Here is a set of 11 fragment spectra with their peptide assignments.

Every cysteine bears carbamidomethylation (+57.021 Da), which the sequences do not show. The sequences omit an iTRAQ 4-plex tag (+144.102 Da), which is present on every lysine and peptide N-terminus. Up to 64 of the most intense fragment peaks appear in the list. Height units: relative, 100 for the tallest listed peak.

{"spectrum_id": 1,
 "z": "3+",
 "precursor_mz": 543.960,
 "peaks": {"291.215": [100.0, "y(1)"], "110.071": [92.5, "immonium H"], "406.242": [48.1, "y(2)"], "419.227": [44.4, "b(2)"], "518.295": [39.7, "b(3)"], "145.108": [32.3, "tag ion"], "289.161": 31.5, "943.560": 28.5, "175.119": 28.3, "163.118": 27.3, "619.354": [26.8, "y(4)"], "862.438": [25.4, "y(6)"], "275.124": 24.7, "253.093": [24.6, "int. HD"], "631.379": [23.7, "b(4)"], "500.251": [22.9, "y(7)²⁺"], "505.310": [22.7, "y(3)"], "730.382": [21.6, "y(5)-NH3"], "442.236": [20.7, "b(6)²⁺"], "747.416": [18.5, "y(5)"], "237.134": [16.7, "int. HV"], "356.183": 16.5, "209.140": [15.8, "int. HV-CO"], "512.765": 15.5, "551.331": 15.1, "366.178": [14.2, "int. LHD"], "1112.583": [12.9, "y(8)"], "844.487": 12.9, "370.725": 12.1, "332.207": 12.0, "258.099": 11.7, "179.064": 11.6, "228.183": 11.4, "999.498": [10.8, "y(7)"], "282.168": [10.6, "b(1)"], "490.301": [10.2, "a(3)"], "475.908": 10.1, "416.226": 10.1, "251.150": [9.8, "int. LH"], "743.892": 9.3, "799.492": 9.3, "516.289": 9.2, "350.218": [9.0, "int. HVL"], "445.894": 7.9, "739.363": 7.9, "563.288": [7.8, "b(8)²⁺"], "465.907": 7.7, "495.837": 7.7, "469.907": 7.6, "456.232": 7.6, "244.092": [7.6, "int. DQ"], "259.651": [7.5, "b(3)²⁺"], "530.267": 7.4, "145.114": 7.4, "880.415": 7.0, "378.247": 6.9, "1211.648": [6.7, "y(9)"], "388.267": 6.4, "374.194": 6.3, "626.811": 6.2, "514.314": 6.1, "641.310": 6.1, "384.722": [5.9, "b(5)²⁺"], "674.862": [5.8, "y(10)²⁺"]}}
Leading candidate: HHVLHDQNVDK
Conf.: 0.99

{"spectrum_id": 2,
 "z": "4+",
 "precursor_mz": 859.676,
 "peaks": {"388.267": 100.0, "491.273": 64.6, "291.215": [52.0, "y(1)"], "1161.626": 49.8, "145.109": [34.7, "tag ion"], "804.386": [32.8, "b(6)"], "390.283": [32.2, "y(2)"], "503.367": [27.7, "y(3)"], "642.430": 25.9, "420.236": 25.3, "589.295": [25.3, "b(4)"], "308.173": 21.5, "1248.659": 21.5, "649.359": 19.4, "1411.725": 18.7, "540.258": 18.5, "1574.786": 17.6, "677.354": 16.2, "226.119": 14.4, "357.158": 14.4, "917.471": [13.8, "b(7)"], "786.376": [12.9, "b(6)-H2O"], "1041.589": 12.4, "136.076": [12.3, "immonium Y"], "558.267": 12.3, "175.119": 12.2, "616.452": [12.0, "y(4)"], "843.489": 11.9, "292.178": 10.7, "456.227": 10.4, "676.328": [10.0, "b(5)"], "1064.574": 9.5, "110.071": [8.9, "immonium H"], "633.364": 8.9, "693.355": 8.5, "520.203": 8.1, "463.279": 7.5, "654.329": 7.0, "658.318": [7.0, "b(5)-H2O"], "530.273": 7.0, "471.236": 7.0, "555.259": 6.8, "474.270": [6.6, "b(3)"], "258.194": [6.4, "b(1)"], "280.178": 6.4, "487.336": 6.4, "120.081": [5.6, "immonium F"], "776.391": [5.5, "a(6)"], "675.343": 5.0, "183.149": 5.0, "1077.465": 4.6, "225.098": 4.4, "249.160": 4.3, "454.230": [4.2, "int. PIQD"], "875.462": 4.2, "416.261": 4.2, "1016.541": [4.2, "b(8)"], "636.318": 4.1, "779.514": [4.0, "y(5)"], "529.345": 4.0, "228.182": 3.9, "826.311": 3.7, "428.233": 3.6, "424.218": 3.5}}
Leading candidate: ISEDSQIVSFDDHSHPIQDTCTYILVK
Conf.: 0.90

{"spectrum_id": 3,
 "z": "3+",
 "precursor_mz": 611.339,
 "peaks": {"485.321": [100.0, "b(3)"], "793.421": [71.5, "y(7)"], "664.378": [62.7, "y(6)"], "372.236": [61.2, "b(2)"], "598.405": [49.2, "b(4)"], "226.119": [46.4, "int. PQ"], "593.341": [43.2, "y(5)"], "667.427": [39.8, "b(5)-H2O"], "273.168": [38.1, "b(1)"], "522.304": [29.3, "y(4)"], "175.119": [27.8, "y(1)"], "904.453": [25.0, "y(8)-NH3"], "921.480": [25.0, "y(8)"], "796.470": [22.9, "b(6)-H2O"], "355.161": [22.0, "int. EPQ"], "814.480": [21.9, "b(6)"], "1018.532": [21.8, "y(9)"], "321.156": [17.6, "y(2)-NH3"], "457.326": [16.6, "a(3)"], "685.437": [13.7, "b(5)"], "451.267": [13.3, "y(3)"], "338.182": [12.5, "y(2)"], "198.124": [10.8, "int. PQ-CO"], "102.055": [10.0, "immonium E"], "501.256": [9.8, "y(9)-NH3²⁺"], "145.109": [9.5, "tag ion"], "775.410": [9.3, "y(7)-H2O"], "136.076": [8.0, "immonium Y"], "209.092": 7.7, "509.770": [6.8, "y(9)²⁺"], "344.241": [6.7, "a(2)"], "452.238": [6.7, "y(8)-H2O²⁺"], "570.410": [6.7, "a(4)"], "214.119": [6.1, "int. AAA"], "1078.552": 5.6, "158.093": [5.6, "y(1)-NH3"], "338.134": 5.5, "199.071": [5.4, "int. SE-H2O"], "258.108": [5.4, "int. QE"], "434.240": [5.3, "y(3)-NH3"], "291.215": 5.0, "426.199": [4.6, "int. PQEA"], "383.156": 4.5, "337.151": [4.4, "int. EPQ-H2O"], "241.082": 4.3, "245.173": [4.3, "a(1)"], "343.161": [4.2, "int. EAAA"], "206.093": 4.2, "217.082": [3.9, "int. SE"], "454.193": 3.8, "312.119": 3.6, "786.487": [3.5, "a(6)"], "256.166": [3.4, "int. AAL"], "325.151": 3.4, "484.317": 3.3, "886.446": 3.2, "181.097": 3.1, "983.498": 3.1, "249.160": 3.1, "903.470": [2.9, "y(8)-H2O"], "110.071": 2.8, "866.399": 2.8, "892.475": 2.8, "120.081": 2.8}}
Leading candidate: QVLLSEPQEAAALYR
Conf.: 0.99

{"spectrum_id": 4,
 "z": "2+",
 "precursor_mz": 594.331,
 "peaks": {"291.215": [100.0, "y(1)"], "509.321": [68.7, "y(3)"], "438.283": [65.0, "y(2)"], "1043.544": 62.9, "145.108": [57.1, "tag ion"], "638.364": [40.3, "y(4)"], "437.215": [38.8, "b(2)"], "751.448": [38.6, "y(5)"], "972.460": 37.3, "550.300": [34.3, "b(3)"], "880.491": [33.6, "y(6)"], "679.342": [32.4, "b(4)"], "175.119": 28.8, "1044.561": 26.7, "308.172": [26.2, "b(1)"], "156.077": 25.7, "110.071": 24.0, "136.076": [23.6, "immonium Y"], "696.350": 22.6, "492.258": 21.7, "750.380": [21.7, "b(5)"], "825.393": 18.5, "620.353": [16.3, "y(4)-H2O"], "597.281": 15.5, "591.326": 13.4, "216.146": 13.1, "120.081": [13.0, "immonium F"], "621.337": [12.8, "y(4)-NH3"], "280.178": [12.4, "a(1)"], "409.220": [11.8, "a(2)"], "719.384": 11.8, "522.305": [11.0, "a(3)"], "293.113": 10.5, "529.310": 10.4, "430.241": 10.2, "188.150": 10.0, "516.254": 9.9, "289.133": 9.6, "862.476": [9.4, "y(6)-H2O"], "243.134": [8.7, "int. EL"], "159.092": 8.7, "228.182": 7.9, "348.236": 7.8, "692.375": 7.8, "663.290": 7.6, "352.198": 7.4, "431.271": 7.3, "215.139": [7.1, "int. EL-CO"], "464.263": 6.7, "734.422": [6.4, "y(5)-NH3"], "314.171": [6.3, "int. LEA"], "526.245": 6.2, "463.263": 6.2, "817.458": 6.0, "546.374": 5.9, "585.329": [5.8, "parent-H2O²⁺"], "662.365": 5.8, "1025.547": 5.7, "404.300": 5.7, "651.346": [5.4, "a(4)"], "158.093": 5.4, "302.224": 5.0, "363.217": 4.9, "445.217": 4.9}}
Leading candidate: YELEAFK
Conf.: 0.99

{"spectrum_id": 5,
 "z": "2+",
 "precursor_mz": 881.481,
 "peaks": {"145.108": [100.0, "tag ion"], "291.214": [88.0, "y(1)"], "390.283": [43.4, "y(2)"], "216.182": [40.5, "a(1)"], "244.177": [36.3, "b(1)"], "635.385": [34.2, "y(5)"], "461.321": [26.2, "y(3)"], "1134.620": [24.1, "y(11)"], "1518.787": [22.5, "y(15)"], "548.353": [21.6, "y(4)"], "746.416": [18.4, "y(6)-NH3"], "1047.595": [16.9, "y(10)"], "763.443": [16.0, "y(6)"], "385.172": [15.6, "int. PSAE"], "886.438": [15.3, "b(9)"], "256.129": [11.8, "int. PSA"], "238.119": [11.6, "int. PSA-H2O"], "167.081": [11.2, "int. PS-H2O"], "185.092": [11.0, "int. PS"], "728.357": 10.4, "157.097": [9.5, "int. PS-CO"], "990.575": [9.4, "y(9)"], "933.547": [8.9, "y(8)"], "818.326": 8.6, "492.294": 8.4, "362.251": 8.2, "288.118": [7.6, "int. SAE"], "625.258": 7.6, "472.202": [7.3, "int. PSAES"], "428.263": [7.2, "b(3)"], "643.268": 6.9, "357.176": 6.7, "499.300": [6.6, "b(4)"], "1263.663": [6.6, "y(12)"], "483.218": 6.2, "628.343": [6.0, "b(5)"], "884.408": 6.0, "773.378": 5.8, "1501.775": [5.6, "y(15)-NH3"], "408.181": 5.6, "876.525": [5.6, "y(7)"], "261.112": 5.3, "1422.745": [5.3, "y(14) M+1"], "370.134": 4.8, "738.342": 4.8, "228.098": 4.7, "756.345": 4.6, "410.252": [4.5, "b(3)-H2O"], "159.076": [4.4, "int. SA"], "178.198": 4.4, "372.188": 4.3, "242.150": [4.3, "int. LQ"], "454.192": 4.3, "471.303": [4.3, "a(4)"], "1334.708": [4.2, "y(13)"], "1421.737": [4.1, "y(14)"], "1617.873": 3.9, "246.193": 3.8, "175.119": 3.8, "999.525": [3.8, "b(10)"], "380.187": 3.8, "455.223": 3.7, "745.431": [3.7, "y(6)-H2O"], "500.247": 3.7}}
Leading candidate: VPSAESGGGLQSSAVK
Conf.: 0.99

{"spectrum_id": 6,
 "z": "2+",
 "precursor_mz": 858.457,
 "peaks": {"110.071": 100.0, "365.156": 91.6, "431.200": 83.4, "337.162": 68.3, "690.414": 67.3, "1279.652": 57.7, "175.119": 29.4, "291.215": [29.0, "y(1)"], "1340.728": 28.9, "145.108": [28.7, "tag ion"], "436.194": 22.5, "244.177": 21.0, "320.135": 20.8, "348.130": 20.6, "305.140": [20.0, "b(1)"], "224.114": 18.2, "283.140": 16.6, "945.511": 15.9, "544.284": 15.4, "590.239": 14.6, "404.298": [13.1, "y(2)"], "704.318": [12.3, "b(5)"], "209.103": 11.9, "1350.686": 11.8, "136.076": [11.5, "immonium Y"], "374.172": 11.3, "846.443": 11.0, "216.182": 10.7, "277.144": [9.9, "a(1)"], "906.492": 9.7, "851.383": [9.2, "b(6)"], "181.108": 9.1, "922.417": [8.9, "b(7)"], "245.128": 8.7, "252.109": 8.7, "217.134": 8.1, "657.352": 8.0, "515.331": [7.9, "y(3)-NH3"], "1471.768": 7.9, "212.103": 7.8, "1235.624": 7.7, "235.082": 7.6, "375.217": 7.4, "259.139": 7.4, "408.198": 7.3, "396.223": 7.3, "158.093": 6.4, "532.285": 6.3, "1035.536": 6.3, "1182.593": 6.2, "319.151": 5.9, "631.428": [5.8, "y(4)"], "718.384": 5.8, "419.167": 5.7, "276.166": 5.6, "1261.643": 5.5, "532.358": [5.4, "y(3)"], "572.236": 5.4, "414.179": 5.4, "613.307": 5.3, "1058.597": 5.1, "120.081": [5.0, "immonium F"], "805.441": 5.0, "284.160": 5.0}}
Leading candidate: CVGENFAYVQIK
Conf.: 0.90

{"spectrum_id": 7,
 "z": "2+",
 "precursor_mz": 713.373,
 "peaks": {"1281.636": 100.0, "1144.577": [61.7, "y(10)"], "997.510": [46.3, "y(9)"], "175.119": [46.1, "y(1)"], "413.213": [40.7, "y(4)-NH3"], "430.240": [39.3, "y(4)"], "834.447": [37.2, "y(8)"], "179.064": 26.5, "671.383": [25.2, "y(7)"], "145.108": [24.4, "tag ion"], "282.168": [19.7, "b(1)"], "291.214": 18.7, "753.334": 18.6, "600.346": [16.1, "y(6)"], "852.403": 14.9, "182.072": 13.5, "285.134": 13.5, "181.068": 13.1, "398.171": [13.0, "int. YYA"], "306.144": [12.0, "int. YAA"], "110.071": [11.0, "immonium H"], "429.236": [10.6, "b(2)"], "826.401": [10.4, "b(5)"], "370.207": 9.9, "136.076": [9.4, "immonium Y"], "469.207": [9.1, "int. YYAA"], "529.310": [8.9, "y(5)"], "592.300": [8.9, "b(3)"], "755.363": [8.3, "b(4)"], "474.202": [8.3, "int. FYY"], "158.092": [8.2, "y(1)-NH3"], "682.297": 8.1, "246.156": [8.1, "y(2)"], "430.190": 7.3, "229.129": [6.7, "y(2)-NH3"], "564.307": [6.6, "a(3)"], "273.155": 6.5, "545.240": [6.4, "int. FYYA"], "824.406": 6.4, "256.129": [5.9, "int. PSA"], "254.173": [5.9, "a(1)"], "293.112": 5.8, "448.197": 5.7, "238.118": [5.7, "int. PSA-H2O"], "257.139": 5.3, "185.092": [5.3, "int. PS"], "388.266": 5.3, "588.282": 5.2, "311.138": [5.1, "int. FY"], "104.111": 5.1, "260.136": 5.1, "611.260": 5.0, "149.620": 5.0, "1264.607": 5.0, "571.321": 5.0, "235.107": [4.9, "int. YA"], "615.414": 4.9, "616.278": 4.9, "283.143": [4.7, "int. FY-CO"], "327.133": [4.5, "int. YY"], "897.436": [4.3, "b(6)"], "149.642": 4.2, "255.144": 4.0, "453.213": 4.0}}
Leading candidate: HFYYAAVPSAR
Conf.: 0.99

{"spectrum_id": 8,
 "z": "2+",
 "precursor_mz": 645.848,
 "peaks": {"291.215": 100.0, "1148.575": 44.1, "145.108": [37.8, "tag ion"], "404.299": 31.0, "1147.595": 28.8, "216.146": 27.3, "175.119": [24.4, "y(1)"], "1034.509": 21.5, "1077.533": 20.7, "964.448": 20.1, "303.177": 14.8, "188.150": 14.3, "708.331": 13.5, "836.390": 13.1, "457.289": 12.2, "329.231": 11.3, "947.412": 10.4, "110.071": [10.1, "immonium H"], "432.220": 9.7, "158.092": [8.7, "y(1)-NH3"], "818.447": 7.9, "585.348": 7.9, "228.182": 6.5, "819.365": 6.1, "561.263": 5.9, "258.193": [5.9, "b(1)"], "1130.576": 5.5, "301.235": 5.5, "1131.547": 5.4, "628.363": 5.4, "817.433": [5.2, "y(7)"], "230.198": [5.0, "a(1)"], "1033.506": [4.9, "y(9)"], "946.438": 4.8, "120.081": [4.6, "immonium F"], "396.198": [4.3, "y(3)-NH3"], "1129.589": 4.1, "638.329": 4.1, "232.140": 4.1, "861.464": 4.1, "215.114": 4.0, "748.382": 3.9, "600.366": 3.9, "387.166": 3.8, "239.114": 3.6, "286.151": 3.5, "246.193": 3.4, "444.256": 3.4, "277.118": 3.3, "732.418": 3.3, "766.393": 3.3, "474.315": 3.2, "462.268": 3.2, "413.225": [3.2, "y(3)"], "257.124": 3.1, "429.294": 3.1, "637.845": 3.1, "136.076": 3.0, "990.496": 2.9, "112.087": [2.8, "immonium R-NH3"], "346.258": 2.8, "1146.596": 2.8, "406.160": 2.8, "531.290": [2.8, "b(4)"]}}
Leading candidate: LSEGFSIHTR
Conf.: 0.90

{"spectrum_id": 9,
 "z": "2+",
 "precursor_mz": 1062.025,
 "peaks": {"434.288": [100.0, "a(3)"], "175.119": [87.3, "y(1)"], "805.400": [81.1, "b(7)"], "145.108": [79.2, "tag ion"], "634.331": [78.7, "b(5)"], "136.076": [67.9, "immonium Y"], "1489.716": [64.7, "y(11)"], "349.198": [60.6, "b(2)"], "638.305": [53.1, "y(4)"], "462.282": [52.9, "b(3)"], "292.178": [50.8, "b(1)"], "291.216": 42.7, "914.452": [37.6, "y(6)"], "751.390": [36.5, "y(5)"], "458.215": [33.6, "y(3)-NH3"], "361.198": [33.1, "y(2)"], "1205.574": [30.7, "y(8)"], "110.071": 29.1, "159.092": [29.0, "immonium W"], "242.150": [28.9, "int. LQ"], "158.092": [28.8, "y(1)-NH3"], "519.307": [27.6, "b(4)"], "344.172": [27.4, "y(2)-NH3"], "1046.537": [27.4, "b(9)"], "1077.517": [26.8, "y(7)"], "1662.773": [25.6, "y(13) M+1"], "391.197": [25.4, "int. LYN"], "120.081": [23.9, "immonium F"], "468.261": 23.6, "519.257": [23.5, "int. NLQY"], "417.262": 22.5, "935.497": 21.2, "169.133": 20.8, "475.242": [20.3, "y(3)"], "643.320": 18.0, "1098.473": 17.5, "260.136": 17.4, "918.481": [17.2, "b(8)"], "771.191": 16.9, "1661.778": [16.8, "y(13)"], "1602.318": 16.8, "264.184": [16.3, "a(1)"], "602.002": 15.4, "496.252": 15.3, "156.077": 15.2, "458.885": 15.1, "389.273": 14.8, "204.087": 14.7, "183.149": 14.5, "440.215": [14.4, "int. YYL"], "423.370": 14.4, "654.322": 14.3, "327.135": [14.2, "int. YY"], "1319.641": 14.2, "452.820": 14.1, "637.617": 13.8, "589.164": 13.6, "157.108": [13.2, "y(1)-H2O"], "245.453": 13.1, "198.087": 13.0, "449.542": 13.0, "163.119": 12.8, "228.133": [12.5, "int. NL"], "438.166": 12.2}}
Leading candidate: FGIGDGNLQYYLYNWR
Conf.: 0.99

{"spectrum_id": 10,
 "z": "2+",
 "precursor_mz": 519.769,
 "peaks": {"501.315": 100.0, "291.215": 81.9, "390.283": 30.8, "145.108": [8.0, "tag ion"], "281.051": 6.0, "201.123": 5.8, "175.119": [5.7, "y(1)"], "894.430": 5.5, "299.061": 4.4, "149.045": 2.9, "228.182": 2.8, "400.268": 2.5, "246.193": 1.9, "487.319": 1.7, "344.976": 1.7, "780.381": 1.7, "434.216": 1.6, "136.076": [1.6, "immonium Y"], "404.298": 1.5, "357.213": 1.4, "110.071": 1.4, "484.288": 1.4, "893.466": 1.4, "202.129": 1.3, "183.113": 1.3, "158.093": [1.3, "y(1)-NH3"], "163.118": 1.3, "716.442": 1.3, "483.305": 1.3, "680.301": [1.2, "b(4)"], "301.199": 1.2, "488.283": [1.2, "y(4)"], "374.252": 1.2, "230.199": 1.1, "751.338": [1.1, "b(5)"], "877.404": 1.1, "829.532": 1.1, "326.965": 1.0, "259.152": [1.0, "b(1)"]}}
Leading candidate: NYEEALR
Conf.: 0.90

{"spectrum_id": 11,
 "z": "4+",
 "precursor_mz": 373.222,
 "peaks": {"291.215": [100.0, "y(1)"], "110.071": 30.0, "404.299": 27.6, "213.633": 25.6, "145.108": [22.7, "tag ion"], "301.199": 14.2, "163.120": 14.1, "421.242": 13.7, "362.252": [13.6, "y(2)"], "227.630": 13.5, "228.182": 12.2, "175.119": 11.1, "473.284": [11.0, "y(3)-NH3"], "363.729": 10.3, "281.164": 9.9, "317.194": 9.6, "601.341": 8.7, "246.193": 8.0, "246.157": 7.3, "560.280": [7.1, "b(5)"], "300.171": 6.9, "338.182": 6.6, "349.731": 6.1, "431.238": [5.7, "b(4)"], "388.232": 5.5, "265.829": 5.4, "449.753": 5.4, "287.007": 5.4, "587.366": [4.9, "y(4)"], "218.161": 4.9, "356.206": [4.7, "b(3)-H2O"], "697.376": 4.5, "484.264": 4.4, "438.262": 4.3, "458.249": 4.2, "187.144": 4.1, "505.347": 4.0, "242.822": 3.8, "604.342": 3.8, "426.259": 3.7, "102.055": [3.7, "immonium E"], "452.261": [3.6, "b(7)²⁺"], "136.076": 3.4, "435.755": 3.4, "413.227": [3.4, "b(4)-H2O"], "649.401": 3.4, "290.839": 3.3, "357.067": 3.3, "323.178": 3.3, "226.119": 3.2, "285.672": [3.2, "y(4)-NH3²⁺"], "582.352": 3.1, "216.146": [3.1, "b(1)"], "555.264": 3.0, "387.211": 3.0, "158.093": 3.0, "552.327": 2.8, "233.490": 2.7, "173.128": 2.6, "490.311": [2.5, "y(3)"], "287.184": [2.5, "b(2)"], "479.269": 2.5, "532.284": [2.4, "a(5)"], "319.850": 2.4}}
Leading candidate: AASGEAKPQAK
Conf.: 0.99

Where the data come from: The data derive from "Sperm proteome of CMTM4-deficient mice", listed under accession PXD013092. The specimen is from Mus musculus. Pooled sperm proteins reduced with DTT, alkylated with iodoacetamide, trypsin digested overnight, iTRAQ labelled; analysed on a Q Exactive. The sample: material: sperm; itraq mix: Cmtm4 knockout and wild type. Digestion of the proteins employed trypsin. Run on Q Exactive.